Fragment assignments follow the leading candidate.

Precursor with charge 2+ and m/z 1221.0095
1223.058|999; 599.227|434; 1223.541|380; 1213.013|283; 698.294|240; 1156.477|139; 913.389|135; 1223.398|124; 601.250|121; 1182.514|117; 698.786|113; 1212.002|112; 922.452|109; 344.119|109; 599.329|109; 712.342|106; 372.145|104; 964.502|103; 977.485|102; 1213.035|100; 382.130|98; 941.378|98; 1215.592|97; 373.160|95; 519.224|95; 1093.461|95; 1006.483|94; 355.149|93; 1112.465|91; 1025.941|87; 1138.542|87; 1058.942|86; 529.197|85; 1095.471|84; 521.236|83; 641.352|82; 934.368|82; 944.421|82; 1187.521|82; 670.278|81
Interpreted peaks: 599.23 -> y6 | 698.29 -> y7 | 913.39 -> a7 | 941.38 -> b7 | 1156.48 -> y11 | 1212.00 -> parent-18^2
Best candidate: QVYEEEYGSSLEDDVVGDTSGY (confidence 0.60); or something unlisted (confidence 0.40)

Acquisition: Sample from Homo sapiens. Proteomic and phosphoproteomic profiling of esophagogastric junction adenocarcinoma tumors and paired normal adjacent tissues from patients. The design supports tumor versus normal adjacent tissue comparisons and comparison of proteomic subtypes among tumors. Sample conditions: material: esophagogastric junction tissue. Cleaved with trypsin. Data were collected on autoflex.